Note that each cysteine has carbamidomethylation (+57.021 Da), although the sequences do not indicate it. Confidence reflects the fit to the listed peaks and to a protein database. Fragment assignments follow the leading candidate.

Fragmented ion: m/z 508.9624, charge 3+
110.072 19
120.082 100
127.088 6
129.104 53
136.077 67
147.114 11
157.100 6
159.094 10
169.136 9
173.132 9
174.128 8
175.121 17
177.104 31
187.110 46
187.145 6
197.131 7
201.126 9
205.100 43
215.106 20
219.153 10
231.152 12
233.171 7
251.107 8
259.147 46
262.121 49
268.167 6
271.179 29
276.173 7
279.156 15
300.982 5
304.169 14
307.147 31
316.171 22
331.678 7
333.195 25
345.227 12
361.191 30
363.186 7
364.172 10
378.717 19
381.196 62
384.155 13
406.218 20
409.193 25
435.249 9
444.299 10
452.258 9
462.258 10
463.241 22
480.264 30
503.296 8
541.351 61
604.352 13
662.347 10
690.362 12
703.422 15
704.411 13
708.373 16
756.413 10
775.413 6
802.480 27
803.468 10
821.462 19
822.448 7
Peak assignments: 175.121 = y1 +R, 345.227 = y3 +AV, 444.299 = y4 +V, 541.351 = y5 +P, 271.179 = y5(2+), 704.411 = y6 +Y, 708.373 = b7, 821.462 = b8 +L, 690.362 = b7-18, 268.167 = int(PVA), 110.072 = immonium H, 136.077 = immonium Y
Putative peptide: GAEHLSLLYPVAVR
Conf.: fairly confident
Competing matches: none in contention
Mods: none
Formula: C70H113N19O19
Calculated mass: 1523.8460 Da
Share of listed intensity explained: 22%
Organism: Homo sapiens
Stretches of unproven order: G1-L7, A12-V13

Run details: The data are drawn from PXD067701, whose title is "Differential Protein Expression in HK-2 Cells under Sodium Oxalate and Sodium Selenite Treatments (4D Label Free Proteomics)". Source organism: Homo sapiens. The digesting enzyme was trypsin. Instrument and fragmentation method: Q Exactive, HCD.